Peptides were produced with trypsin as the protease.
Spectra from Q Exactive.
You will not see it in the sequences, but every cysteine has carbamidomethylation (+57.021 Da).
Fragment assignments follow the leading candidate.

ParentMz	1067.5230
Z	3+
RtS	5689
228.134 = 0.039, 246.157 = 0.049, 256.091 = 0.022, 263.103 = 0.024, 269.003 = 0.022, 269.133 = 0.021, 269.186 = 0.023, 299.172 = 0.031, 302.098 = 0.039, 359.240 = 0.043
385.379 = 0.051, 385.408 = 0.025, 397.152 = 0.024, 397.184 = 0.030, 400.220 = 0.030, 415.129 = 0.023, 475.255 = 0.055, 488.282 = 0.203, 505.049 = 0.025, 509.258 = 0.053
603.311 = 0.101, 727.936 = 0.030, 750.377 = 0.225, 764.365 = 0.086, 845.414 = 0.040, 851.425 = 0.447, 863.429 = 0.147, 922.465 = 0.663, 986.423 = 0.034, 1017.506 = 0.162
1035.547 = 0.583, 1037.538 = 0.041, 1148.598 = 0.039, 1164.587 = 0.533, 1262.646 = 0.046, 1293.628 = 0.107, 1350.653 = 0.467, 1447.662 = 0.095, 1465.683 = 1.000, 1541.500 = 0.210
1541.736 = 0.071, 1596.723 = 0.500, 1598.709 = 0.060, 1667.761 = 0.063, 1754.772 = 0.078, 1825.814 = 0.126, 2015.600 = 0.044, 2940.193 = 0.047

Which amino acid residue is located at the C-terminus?
Arginine (R)

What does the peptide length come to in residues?
A total of 30 residues.

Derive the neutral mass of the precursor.
M = (m/z − 1.00728) × 3 = 3199.547 Da.

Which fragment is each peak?
228.13 internal LN, 246.16 y2, 263.10 internal FD, 299.17 internal ALN, 302.10 internal N(deam)GE, 359.24 y3, 400.22 internal TALN, 475.26 b4, 488.28 y4, 603.31 y5, 750.38 y6, 764.37 b7, 845.41 b8-H2O, 851.43 y7, 863.43 b8, 922.47 y8, 1017.51 b10-H2O, 1035.55 y9, 1148.60 b11, 1164.59 y10, 1262.65 b12, 1293.63 y11, 1350.65 y12, 1447.66 y13-H2O, 1465.68 y13, 1596.72 y14, 1667.76 y15, 1754.77 y16, 1825.81 y17

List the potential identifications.
VIFDMTGVTALNIASAMN(deam)GEELATFDELAR
Confidence: 0.99

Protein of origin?
Chemotaxis protein CheX (cheX, A0A0B7GUY3, Treponema phagedenis), residues 56 to 85.

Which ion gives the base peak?
The annotation at m/z 1465.683 is y13, which stands for the last 13 residues (NGEELATFDELAR), charge 1+.

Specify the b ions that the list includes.
b4, b7, b8, b11 and b12.

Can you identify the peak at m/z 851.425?
m/z 851.425 represents y7, namely the last 7 residues (TFDELAR), charge 1+.